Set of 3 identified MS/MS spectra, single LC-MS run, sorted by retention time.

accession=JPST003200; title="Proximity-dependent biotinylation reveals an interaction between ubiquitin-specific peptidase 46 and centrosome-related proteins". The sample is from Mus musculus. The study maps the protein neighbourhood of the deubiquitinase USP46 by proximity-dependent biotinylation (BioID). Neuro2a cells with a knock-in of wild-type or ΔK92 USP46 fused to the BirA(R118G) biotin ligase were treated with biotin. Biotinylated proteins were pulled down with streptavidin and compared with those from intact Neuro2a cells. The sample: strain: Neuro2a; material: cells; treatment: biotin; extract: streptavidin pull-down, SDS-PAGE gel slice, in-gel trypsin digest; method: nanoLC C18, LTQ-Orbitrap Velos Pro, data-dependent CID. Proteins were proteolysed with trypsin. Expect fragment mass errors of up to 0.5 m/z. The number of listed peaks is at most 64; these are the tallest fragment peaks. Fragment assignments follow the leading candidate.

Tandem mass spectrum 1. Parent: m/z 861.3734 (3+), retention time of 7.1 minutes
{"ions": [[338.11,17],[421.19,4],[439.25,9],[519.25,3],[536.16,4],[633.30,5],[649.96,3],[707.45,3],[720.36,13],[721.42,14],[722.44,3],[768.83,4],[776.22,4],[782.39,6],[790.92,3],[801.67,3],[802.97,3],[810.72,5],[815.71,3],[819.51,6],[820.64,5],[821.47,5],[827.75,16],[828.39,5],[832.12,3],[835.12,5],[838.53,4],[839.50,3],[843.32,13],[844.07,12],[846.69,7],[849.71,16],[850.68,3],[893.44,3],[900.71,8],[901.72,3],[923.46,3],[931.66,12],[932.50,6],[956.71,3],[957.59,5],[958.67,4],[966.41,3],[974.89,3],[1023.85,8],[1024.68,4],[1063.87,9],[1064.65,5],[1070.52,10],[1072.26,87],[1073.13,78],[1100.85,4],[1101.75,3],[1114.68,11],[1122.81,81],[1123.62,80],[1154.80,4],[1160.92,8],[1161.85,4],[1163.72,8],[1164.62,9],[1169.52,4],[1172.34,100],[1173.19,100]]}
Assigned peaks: y21 2+ (1172.34), y19 2+ (1072.26), y20 2+ (1122.81), b3 (338.11), y7 (720.36), y10 (1070.52), y19-NH3 2+ or y19-H2O 2+ (1063.87), b4 (439.25), y8 (819.51), b7 (782.39), y6 (633.30), b8-H2O (893.44), y4 (519.25), y12 2+ (649.96)
Proposed sequence: THVTPMDEEEN(+0.98)EVNHVSGGQESR - 85% or THVTPMDEEENEVN(+0.98)HVSGGQESR - 5%
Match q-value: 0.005
Precursor neutral mass: 2581.098 Da

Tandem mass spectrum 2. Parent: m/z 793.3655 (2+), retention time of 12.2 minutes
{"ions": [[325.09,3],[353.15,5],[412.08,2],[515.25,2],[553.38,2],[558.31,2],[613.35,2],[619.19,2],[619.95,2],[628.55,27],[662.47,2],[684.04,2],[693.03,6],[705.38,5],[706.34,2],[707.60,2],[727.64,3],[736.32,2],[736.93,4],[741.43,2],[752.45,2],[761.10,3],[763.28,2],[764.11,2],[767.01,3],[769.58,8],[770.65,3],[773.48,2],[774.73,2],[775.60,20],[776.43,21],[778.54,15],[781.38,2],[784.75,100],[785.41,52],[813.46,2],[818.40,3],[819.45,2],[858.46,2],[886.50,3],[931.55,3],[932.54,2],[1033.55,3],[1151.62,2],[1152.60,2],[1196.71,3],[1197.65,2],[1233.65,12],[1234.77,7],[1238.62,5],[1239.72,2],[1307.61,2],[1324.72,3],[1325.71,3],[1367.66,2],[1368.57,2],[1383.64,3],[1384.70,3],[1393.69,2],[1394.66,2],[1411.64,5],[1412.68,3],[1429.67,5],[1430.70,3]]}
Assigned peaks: precursor-H2O 2+ (784.75), y10 (1233.65), y10 13C (1234.77), y11 2+ (693.03), b12 (1411.64), b3 (353.15), b9 (1033.55), b11 (1324.72), b10 (1196.71), b12 13C (1412.68), b11 13C (1325.71), y11 (1384.70), a12 (1383.64), b8 (886.50), a3 (325.09), b12-NH3 (1394.66), b12-H2O (1393.69), b10 13C (1197.65)
Proposed sequence: NSESGYILFYQSR with a sodium ion in place of a proton (+21.982 Da); the site is not settled - 90%
Precursor neutral mass: 1584.716 Da

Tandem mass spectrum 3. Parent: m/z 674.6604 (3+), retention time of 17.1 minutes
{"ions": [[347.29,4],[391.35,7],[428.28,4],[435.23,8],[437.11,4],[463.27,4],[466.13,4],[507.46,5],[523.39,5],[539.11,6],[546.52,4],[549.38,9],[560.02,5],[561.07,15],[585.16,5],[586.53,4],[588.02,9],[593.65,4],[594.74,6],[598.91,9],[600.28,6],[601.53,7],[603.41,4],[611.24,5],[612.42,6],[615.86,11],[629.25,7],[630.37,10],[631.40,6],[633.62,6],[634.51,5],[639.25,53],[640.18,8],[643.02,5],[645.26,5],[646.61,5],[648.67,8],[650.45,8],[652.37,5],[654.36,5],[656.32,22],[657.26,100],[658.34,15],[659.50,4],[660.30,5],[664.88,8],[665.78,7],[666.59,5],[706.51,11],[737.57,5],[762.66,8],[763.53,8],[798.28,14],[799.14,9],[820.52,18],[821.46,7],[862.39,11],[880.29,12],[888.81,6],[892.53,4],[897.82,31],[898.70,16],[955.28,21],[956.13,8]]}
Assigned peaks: y16 2+ (897.82), y17 2+ (955.28), y8 (820.52), y14 2+ (798.28), y15 2+ (862.39), y11 2+ or b11 2+ (630.37), y5 (549.38), y6 (650.45), y7 (763.53), y8 13C (821.46), b6 (612.42), b8 (892.53), y3 (347.29), b4 (428.28)
Proposed sequence: IDAQAIEEFYGLTSDISK + a sodium ion in place of a proton (+21.982 Da) (site open) - 90%
Precursor neutral mass: 2020.959 Da